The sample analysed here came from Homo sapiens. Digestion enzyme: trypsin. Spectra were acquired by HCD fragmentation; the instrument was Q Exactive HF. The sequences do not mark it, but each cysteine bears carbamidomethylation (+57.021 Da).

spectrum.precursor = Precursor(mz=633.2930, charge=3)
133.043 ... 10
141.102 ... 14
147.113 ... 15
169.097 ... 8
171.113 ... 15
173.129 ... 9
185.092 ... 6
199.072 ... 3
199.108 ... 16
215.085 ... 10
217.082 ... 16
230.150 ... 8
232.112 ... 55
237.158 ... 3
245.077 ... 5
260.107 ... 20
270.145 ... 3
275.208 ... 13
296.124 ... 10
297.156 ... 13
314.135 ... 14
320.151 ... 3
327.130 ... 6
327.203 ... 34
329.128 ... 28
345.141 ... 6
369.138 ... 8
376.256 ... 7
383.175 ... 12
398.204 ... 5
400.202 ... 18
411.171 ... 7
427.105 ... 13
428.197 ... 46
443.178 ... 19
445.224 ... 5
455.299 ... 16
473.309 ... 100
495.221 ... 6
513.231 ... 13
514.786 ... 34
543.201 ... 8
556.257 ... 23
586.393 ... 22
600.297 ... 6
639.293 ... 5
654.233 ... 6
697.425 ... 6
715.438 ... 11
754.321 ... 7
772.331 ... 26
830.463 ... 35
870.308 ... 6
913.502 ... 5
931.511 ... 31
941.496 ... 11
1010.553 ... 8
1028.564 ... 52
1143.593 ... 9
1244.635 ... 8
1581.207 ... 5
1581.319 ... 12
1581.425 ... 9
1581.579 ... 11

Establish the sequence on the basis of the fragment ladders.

The neutral mass calculated from the precursor m/z 633.2930 and charge 3+ is 1896.857 Da.

For the y series, read from the C-terminus and start from water plus a proton (19.018):
y1 147.113: +128.095 = K
y2 275.208: +128.095 = K
y3 376.256: +101.048 = T
y4 473.309: +97.053 = P
y5 586.393: +113.084 = L/I
y6 715.438: +129.045 = E
y7 830.463: +115.025 = D
y8 931.511: +101.048 = T
y9 1028.564: +97.053 = P
y10 1143.593: +115.029 = D
y11 1244.635: +101.042 = T
Spacing between the final y ion and MH+: 653.23 = a gap that this step does not resolve

b ladder (N-terminus first), start = proton (1.007):
b2 260.107: +259.100 = maybe C(+57.02) + V, or M + Q; order not shown
b3 427.105: +166.998 = S(+79.97)
b5 654.233: +227.128 = maybe A + R, or L/I + N, or Q + V; order not shown
b7 870.308: +216.075 = maybe D + T, or E + S; order not shown

Result: [gap 259.100]S[+79.9663][gap 227.128]TDPTDELPTKK, incomplete where a mass is shown. I and L are not distinguished.

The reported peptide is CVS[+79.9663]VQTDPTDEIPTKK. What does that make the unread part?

- C[+57.0215]V: calculated 259.099, observed 259.100
- VQ: calculated 227.127, observed 227.128
Whole peptide: calculated 1896.854 Da, measured 1896.857.

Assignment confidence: confident, 99%
Fragment matches: {"a1": 133.04, "y1": 147.11, "PT-CO internal": 171.11, "TD-H2O internal": 199.07, "PT internal": 199.11, "TD internal": 217.08, "TK internal": 230.15, "a2": 232.11, "y4(2+)": 237.16, "DE internal": 245.08, "b2": 260.11, "y2": 275.21, "TDP-H2O internal": 296.12, "TDP internal": 314.14, "QTD-H2O internal": 327.13, "PTK internal": 327.20, "b3-H3PO4": 329.13, "QTD internal": 345.14, "y3": 376.26, "b3": 427.11, "b4-H3PO4": 428.20, "PTDE internal": 443.18, "y4-H2O": 455.30, "y4": 473.31, "y9(2+)": 514.79, "b5-H3PO4": 556.26, "y5": 586.39, "b5": 654.23, "y6-H2O": 697.43, "y6": 715.44, "b7-H3PO4": 772.33, "y7": 830.46, "b7": 870.31, "y8-H2O": 913.50, "y8": 931.51, "y9-H2O": 1010.55, "y9": 1028.56, "y10": 1143.59, "y11": 1244.64}